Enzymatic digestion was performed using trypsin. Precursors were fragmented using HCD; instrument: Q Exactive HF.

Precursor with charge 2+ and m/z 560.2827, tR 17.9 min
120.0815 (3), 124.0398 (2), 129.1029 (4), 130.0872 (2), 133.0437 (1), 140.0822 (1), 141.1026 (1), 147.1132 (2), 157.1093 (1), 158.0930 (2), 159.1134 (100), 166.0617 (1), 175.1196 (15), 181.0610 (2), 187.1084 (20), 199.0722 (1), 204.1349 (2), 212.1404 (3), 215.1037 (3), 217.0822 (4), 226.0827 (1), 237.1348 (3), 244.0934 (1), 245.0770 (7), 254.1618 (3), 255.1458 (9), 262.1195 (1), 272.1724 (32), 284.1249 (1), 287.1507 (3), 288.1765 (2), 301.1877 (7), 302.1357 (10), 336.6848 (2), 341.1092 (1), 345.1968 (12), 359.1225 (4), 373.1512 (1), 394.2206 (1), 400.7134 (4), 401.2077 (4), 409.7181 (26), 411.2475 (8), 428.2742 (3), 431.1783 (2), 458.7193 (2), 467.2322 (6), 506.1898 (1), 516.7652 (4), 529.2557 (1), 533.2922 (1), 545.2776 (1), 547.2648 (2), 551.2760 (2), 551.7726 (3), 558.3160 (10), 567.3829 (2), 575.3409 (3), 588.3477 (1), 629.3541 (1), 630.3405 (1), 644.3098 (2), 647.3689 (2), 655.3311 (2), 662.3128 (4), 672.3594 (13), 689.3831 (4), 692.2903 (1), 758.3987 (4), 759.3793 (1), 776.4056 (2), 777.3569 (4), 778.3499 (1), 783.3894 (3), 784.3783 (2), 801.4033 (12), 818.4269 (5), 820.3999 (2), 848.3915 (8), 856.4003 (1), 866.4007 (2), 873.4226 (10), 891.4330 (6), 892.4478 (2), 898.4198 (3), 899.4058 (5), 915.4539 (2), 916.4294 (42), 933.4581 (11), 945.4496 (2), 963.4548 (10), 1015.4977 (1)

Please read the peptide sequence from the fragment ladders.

The 2+ precursor ion, m/z 560.2827, has neutral mass 1118.551 Da.

y series from the C-terminal end, starting value H2O + H+ (19.018):
y1 175.1196: +156.1018 = R
y2 272.1724: +97.0528 = P
y3 428.2742: +156.1018 = R
y4 575.3409: +147.0667 = F
y5 689.3831: +114.0422 = N
y6 818.4269: +129.0438 = E
y7 933.4581: +115.0312 = D
MH+ minus the last y ion: 186.10 = maybe S + V; order not shown

b series, N-terminal end first, starting from the mass of a proton (1.007):
b2 187.1084: +186.1011 = maybe S + V; order not shown
b3 302.1357: +115.0273 = D
b4 431.1783: +129.0426 = E
b6 692.2903: +261.1120 = maybe F + N; order not shown
b7 848.3915: +156.1012 = R
b8 945.4496: +97.0581 = P
What remains between the final b ion and the whole peptide (MH+, less water)? 156.10 = R

What the steps support is <186.1011>DENFRPR; they leave the rest open.

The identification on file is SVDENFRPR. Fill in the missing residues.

SV weighs 186.100, for the gap of 186.1011.
Its calculated mass is 1118.547 Da, and the precursor gives 1118.551.

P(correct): 99%
Fragment annotation: 175.12 -> y1; 272.17 -> y2; 428.27 -> y3; 575.34 -> y4; 288.18 -> y4++; 689.38 -> y5; 345.20 -> y5++; 818.43 -> y6; 409.72 -> y6++; 933.46 -> y7; 467.23 -> y7++; 516.77 -> y8++; 187.11 -> b2; 302.14 -> b3; 431.18 -> b4; 692.29 -> b6; 848.39 -> b7; 945.45 -> b8; 157.11 -> y1-H2O; 158.09 -> y1-NH3; 254.16 -> y2-H2O; 255.15 -> y2-NH3; 411.25 -> y3-NH3; 558.32 -> y4-NH3; 672.36 -> y5-NH3; 336.68 -> y5-NH3++; 801.40 -> y6-NH3; 400.71 -> y6-H2O++; 401.21 -> y6-NH3++; 915.45 -> y7-H2O; 916.43 -> y7-NH3; 458.72 -> y7-NH3++; 1015.50 -> y8-NH3; 284.12 -> b3-H2O; 159.11 -> a2; 820.40 -> a7; 551.28 -> precursor-H2O++; 551.77 -> precursor-NH3++; 215.10 -> internal VD; 217.08 -> internal DE-CO; 226.08 -> internal EN-H2O; 244.09 -> internal EN; 245.08 -> internal DE; 262.12 -> internal NF; 341.11 -> internal DEN-H2O; 359.12 -> internal DEN; 506.19 -> internal DENF; 547.26 -> internal ENFR; 120.08 -> imm. F